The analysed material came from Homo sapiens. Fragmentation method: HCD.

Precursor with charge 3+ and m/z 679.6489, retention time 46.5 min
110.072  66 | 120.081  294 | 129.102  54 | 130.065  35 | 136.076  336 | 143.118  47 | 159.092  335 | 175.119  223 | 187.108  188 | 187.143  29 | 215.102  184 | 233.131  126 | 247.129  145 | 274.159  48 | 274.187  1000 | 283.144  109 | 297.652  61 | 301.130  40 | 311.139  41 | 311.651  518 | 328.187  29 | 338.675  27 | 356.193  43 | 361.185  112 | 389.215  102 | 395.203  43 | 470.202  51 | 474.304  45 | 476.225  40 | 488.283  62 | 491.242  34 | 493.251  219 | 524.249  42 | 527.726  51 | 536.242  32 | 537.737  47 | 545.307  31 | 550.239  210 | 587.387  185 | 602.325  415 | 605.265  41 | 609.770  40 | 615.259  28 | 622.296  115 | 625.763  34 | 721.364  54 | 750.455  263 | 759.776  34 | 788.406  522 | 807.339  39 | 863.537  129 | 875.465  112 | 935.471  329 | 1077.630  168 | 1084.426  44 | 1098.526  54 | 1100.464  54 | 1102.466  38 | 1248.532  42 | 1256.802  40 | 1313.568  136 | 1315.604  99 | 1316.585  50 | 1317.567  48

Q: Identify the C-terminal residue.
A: It is arginine (R).

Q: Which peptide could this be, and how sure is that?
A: [Acetyl]-VTGHEVC[Carbamidomethyl]NYFWNVDVR (confidence 0.99)

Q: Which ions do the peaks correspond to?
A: 110.072 = imm(H); 120.081 = imm(F); 136.076 = imm(Y); 159.092 = imm(W); 175.119 = y1; 187.108 = internal-VD-CO; 215.102 = internal-VD; 274.187 = y2; 283.144 = internal-YF-CO; 301.130 = internal-WN; 311.139 = internal-YF; 389.215 = y3; 470.202 = b8++; 488.283 = y4; 602.325 = y5; 788.406 = y6; 807.339 = b7-H2O; 935.471 = y7; 1098.526 = y8; 1102.466 = b9

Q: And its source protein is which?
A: Ceramide transfer protein (CERT1, Q9Y5P4), residues 453 to 468.

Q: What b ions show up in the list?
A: b8 and b9.